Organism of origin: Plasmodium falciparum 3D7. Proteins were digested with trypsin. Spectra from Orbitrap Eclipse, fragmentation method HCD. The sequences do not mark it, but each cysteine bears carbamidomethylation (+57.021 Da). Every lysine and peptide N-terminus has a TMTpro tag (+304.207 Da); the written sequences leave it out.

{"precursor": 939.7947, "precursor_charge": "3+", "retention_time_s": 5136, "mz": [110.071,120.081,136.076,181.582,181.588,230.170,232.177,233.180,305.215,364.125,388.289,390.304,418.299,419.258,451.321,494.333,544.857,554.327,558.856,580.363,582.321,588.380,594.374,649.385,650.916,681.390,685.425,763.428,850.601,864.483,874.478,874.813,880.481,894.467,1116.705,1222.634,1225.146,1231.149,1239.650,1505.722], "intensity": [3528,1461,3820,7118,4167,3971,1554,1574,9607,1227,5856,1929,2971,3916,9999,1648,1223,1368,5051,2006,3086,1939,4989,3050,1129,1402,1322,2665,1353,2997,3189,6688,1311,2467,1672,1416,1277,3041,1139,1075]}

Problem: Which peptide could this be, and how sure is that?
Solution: IKHEAIS[+79.9663]ENDMNS[+79.9663]EK
Match confidence: 0.99
Lower-ranked matches: n/a

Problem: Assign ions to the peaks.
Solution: 110.071 = H immonium | 305.215 = intact tag | 390.304 = a1 | 418.299 = b1 | 451.321 = y1 | 494.333 = b3++ | 558.856 = b4++ | 580.363 = y2 | 594.374 = b5++ | 649.385 = y3-H3PO4 | 650.916 = b6++ | 685.425 = b7-H3PO4++ | 763.428 = y4-H3PO4 | 850.601 = b2 | 864.483 = b10-H3PO4++ | 894.467 = y5-H3PO4 | 1116.705 = b4